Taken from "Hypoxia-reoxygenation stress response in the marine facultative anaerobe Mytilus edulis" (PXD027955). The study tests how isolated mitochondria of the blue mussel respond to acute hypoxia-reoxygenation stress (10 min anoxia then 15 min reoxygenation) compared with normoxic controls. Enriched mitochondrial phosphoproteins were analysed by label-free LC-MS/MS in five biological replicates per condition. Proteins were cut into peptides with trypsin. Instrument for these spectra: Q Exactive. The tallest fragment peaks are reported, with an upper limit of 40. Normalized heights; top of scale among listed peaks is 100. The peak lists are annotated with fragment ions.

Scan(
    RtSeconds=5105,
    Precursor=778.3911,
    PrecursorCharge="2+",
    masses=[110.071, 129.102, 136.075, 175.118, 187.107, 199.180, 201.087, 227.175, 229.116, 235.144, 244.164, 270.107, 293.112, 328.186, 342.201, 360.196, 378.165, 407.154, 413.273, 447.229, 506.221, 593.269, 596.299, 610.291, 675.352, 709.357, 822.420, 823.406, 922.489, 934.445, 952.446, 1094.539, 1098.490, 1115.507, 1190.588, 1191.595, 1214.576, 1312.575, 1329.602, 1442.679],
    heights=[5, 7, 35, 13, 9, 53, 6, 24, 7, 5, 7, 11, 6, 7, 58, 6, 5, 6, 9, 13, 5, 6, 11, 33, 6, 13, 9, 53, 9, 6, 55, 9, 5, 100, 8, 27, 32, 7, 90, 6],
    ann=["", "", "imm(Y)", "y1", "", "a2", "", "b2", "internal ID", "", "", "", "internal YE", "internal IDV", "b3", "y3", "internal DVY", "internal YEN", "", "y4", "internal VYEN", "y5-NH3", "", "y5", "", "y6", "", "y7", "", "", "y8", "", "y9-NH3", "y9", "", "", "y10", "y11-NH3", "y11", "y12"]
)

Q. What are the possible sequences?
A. IIDVYENVYSGQR, high

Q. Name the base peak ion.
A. m/z: 1115.507 | Ion: y9 | Description: the last 9 residues (YENVYSGQR), charge 1+

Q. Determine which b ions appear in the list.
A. b2 and b3.

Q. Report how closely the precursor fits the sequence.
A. Error -0.1 ppm vs. calculated m/z 778.3912.

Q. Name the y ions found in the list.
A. y1, y3, y4, y5, y6, y7, y8, y9, y10, y11 and y12.